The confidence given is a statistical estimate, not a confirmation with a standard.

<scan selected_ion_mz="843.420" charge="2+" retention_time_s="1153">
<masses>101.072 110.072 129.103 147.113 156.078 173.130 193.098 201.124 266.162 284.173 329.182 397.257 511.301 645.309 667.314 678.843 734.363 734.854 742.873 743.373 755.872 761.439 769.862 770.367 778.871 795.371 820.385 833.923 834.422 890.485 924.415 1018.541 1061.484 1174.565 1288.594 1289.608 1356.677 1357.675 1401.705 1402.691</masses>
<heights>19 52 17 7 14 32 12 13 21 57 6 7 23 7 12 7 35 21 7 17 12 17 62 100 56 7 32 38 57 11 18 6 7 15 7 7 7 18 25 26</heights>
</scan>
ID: TVQGSGHQEHINIHK at M+1
Est. probability: 0.90
Other candidates: n/a
PTMs: none; Formula: C71H113N25O23; Theoretical neutral mass: 1683.8441 Da; Matched intensity: 80%; Bonds covered: 10 of 14; Residues whose order the peaks leave open: T1-V2, G4-H7
Identified fragments: y1 (147.113); y2 (284.173); y3 (397.257); y4 (511.301); y6 (761.439); y7 (890.485); y8 (1018.541); y12 (1356.677); y12(2+) (678.843); y13(2+) (742.873); b2 (201.124); b3 (329.182); b7 (667.314); b8 (795.371); b9 (924.415); b10 (1061.484); b11 (1174.565); b12 (1288.594); b13 (1401.705); b14(2+) (769.862); y1-H2O (129.103); y2-H2O (266.162); y13-NH3(2+) (734.363); a2 (173.130); parent-H2O(2+) (833.923); parent-NH3(2+) (834.422); imm(Q) (101.072); imm(H) (110.072); y13(2+) isotope (743.373); b14(2+) isotope (770.367); b12 isotope (1289.608); y12 isotope (1357.675)

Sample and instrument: The sample was obtained from Homo sapiens. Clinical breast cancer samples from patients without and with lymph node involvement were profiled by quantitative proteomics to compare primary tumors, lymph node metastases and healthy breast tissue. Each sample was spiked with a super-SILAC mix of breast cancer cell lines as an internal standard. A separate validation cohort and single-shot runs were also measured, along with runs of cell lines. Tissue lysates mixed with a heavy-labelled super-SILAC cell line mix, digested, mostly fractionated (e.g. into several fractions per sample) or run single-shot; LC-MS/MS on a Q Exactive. Conditions of this sample: material: cell line. Protease: trypsin. Precursors were fragmented using HCD.